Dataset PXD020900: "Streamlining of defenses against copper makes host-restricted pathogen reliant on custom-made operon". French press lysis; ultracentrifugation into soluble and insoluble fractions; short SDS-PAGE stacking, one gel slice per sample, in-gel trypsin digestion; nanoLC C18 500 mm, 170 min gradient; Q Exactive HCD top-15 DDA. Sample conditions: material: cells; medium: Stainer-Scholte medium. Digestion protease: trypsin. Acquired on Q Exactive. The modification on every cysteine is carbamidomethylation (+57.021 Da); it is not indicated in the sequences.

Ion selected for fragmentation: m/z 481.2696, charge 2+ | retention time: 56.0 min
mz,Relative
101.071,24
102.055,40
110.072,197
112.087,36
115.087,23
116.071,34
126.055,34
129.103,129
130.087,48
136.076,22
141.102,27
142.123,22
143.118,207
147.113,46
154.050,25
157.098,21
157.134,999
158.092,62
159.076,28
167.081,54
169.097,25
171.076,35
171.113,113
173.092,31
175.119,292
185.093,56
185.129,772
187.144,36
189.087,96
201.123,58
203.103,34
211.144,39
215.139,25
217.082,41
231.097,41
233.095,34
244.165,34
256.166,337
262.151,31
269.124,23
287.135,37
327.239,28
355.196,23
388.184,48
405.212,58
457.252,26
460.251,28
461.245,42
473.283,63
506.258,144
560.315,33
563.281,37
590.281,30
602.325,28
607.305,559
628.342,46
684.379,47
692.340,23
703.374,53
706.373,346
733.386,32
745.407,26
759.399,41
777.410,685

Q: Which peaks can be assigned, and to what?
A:
mz,ion
175.119,y1+
405.212,y3+
506.258,y4+
607.305,y5+
706.373,y6+
777.410,y7+
185.129,b2+
256.166,b3+
158.092,y1-NH3+
287.135,y2-NH3+
388.184,y3-NH3+
590.281,y5-NH3+
759.399,y7-H2O+
157.134,a2+
143.118,internal-AV-CO
171.113,internal-AV
185.093,internal-TT-H2O
201.123,internal-VT
203.103,internal-TT
231.097,internal-TE
102.055,immonium E
112.087,immonium R-NH3

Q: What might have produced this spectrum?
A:
1. ALAVTTTER | 99%

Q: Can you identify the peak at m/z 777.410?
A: The identity of the m/z 777.410 peak is y7+: the last 7 residues (AVTTTER), charge 1+.

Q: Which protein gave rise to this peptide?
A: Tripartite tricarboxylate transporter family receptor (L490_1500, A0ABR4R8Y7), residues 227 to 235.